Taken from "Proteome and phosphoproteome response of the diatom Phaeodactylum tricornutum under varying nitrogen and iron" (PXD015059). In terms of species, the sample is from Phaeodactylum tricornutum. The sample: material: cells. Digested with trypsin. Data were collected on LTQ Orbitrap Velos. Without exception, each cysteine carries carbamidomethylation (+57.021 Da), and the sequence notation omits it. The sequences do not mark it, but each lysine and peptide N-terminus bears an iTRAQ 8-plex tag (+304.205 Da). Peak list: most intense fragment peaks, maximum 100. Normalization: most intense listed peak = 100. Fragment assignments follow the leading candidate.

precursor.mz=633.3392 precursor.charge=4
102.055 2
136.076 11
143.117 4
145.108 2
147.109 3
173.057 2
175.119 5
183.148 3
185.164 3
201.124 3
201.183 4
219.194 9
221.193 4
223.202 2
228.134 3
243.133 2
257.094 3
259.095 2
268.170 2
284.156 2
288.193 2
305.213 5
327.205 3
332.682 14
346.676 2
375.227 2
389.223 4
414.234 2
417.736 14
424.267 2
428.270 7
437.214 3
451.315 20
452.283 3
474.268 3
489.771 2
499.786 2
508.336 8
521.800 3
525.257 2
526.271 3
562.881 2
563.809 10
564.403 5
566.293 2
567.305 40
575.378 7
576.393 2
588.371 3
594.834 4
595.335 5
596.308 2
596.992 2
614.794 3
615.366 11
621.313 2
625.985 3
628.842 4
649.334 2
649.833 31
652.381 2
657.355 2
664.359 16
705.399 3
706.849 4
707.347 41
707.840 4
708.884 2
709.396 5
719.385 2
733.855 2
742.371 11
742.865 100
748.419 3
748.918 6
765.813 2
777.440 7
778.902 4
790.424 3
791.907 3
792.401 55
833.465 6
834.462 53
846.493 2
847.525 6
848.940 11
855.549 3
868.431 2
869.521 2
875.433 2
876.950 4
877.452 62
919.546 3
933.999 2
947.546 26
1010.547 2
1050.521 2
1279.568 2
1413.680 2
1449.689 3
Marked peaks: y1 +R (175.119), y3 +FD (437.214), y4 +K (869.521), y5++ +E (499.786), y6++ +Q (563.809), y7++ +D (621.313), y8++ +G (649.833), y9 +D (1413.680), y9++ (707.347), y10++ +A (742.865), y11++ +V (792.401), y12++ +L (848.940), y12+++ (566.293), y13++ +G (877.452), y14++ +L (933.999), b1 +F (452.283), b2 +D (567.305), b3 +P (664.359), b4 +L (777.440), b5 +G (834.462), b6 +L (947.546), y10-H2O++ (733.855), a6 (919.546), p-H2O++++ (628.842), DG internal (173.057), immonium E (102.055), intact tag (305.213)
Putative peptide: FDPLGLVADGDQEKFDR (confident, 99%)
Mods: only the fixed ones
Calculated monoisotopic mass: 2529.3325 Da
Cleavage: one end was not made by the enzyme
Order not shown by the fragments: F15-D16